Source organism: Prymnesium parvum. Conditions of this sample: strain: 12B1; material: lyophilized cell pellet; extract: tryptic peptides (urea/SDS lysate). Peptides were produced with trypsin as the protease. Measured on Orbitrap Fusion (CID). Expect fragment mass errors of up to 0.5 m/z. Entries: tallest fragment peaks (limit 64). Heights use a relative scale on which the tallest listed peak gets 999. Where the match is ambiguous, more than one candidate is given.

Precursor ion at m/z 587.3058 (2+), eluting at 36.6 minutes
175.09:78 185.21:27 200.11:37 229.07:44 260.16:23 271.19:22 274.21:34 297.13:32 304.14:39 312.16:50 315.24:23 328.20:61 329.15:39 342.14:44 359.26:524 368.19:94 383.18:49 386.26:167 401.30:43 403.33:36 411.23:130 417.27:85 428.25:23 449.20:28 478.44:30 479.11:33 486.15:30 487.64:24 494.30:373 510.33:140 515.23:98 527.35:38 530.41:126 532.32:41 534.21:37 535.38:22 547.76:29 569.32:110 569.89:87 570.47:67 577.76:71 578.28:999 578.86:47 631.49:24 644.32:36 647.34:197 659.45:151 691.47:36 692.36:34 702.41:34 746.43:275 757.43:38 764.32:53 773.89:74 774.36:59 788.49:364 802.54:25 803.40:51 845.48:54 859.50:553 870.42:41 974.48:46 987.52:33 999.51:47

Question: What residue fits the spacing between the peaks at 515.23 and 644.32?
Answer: Observed difference: 129.09. Matching residue: glutamate (E). Residue mass: 129.04.

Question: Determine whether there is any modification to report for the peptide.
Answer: No, none.

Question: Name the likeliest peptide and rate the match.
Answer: GEKAEEILER
Est. probability: 0.99

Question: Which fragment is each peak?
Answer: precursor-H2O++ 578.28; y7 859.50; y8++ 494.30; y6 788.49; b4 386.26; y5 659.45; y4 530.41; b5 515.23; b4-H2O 368.19; y3 417.27; y1 175.09; b9 999.51; b8 870.42; y2 304.14; b7 757.43; b6 644.32; y8 987.52; b3-H2O 297.13; b3 315.24

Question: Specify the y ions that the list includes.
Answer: y1, y2, y3, y4, y5, y6, y7 and y8.

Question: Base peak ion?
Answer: The ion precursor-H2O++ gives the peak at m/z 578.28; it corresponds to the whole peptide after loss of water.

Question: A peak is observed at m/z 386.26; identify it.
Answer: For m/z 386.26, the assignment is b4: the first 4 residues (GEKA), charge 1+.

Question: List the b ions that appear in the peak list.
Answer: b3, b4, b5, b6, b7, b8 and b9.